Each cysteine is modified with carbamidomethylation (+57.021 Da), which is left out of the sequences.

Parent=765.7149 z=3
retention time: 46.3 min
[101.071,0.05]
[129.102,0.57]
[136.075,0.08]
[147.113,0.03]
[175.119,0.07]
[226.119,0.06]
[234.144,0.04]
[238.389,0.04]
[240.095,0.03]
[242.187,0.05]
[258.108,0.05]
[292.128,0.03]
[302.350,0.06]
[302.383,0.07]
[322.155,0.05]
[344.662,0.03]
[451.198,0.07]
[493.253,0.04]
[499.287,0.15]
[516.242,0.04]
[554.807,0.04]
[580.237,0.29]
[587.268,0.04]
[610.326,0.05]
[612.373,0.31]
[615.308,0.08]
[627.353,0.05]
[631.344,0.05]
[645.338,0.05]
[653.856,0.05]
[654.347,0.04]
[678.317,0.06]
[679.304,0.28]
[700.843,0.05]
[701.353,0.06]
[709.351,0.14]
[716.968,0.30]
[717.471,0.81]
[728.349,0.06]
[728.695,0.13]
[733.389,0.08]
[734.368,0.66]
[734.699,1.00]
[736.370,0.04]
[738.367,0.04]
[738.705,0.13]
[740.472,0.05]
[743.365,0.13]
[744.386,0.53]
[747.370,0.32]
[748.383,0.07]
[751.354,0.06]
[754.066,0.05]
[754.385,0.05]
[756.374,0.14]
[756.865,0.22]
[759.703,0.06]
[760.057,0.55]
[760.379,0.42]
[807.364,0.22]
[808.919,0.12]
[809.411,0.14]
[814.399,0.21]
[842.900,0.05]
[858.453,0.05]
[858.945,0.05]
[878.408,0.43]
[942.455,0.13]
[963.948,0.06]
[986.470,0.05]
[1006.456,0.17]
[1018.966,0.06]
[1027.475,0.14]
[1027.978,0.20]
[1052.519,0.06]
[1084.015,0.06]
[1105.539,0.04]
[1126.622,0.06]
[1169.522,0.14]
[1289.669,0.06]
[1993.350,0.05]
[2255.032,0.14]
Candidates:
1) KLQEIKEQEYQAQVEEM(ox)R [0.99]
Modified residues: oxidation on M17; Molecular formula: C97H159N27O35S; Theoretical neutral mass: 2294.1213 Da; Error: +0.7 ppm; Intensity explained: 36%; Precursor neutral mass: 2294.123 Da; Order not shown by the fragments: Q3-E4, E7-E9
Assignments:
101.071: Q immonium
136.075: Y immonium
175.119: y1
242.187: b2
322.155: y2
451.198: y3
499.287: b4
516.242: y4-64
554.807: b9-18(2+)
580.237: y4
612.373: b5
615.308: y5-64
645.338: b10(2+)
679.304: y5
700.843: b11-17(2+)
736.370: b12-17(2+)
740.472: b6
743.365: y6-64
744.386: prec-64(3+)
759.703: prec-18(3+)
807.364: y6
808.919: b13(2+)
858.453: b14(2+)
878.408: y7
1006.456: y8
1018.966: y16-17(2+)
1027.475: y16(2+)
1027.978: y16(2+)+i
1052.519: b17-17(2+)
1084.015: y17(2+)
1126.622: b9
1169.522: y9
1289.669: b10

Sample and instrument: The sample analysed here came from Homo sapiens. The protease used was trypsin. Fragmentation was carried out by HCD.